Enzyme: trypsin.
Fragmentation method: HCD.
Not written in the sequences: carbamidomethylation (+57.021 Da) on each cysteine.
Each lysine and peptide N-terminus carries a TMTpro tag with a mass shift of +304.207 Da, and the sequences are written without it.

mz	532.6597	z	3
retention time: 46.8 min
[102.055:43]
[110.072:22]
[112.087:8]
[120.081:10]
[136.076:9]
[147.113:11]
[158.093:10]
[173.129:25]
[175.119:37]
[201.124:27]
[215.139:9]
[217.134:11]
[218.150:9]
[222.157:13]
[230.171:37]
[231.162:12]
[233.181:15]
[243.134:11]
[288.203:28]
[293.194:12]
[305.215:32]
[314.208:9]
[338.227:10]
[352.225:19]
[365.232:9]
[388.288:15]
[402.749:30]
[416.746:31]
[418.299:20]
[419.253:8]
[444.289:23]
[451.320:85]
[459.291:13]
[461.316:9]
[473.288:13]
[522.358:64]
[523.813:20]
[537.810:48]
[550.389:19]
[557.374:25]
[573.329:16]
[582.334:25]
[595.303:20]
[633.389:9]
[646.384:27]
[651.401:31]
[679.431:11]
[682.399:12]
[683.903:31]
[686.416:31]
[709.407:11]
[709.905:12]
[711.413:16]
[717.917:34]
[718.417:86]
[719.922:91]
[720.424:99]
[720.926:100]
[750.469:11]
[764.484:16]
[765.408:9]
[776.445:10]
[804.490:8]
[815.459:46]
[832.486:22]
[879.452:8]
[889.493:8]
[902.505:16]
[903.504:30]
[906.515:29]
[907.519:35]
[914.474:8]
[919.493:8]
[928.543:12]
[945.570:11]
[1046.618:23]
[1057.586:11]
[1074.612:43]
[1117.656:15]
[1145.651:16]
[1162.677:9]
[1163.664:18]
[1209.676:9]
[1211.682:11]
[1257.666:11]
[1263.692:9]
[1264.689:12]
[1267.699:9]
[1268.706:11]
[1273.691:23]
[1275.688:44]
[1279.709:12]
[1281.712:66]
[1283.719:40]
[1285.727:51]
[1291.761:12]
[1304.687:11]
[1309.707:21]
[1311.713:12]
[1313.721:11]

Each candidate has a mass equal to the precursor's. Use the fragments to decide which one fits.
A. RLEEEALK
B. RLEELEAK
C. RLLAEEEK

Answer: B

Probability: 99%
Fragment assignments: y1 451.320 | y2 522.358 | b6(2+) 537.810 | b4-17 815.459 | imm. E 102.055 | b6 1074.612 | tag ion 305.215 | b4(2+) 416.746 | y3 651.401 | b3-17 686.416 | b2-17 557.374 | a6 1046.618 | b4 832.486 | b3(2+) 352.225 | y4 764.484 | b7(2+) 573.329 | b7 1145.651 | a7 1117.656 | b5(2+) 473.288 | b5-17 928.543 | b1(2+) 231.162 | b6-17 1057.586 | b5 945.570 | b1 461.316 | y3-18 633.389 | a4 804.490 | imm. R-17 112.087